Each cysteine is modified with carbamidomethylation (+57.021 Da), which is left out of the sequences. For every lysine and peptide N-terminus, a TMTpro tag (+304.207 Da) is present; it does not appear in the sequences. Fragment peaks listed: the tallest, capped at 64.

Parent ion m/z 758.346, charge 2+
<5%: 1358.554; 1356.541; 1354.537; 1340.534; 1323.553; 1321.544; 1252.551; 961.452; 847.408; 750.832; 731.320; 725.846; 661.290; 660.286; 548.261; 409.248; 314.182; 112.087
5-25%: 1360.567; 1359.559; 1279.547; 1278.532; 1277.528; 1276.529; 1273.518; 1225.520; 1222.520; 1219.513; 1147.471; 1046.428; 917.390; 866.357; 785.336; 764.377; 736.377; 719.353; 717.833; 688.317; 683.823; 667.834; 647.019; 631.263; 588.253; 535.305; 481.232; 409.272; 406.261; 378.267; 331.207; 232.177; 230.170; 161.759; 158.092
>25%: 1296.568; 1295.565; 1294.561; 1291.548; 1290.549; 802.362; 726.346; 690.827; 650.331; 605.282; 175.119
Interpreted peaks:
y1+	175.119
y3+	331.207
y5+	548.261
y6+	605.282
y8+	866.357
b1+	406.261
b2+	535.305
b3+	650.331
b4+	764.377
y1-NH3+	158.092
y3-NH3+	314.182
y6-NH3+	588.253
y7-CH4SO+	688.317
y8-CH4SO+	802.362
y9-CH4SO+	917.390
y10-CH4SO+	1046.428
b5-CH4SO+	847.408
b7-CH4SO+	961.452
b10-H2O+	1323.553
a1+	378.267
a4+	736.377
precursor-CH4SO++	726.346
imm. R-NH3	112.087
Putative IDs: {"TEDNM(+15.99)GGCGVR": "99%"}
Modifications: oxidation on M5 | Formula: C52[13C]7H99N17[15N]2O23S2 | Bond coverage: 8 of 10 | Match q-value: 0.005 | Source protein: Intracellular hyaluronan-binding protein 4 (HABP4, Q5JVS0) | Species: Homo sapiens | Order taken from the database: G7-C8, G9-V10

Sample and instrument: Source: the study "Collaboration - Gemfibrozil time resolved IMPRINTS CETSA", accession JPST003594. Sample source (organism): Homo sapiens. The digest was prepared with trypsin. The fragmentation method was HCD, and the measurements were made on Q Exactive.